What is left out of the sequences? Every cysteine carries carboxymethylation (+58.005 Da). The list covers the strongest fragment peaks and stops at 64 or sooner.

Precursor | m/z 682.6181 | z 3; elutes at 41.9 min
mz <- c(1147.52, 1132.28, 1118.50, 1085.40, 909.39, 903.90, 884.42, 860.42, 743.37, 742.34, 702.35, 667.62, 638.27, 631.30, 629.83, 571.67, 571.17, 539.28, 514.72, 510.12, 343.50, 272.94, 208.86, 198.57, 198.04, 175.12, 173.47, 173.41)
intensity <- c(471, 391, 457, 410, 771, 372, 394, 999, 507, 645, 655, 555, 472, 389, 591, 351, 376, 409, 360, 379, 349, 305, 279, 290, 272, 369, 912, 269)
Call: NDEECHLDATGTYTQYK
Confidence: 90%
PTMs: only the fixed ones
Bond coverage: 5 of 16
Fragment assignments: y(4) at 539.28, y(5) at 702.35, y(7) at 860.42, y(10) at 1147.52, b(9) at 1085.40

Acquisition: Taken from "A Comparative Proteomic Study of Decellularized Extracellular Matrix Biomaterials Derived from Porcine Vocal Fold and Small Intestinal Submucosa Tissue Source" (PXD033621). Organism(s): Sus scrofa. Recorded for this sample: material: vocal fold; treatment: native (not decellularized). The protease here was trypsin. The peptides were measured on Orbitrap Fusion.